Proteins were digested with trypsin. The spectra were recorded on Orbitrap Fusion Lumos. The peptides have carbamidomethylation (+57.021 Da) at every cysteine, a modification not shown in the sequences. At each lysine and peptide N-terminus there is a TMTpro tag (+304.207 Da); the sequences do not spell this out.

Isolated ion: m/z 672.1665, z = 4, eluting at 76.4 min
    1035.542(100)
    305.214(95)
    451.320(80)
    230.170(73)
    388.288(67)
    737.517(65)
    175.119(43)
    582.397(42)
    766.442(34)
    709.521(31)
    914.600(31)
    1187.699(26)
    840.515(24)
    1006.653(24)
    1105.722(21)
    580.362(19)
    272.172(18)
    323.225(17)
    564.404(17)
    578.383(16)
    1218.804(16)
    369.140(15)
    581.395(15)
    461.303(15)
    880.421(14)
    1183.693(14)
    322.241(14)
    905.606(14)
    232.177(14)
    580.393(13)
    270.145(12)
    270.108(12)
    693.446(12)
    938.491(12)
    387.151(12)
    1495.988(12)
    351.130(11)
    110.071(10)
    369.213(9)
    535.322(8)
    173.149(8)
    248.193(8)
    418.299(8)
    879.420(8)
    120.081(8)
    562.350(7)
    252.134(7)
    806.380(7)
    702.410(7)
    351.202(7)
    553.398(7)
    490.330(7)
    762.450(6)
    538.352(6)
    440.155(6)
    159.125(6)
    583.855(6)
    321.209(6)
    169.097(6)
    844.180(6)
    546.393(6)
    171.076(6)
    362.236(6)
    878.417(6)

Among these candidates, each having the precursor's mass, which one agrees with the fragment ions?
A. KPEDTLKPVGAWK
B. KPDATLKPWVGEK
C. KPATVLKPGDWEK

C, i.e. KPATVLKPGDWEK. Matching b and y ions: 2 for A, 3 for B and 10 for C.

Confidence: almost certain
Peak labels: 451.320 is y1+, 580.362 is y2+, 766.442 is y3+, 938.491 is y5+, 1035.542 is y6+, 737.517 is b1+, 905.606 is b3+, 1006.653 is b4+, 1105.722 is b5+, 1218.804 is b6+, 562.350 is y2-H2O+, 709.521 is a1+, 252.134 is int. PAT-H2O, 270.108 is int. PGD, 270.145 is int. PAT, 369.213 is int. PATV, 702.410 is int. KPGD, 914.600 is int. PATVLK, 305.214 is whole tag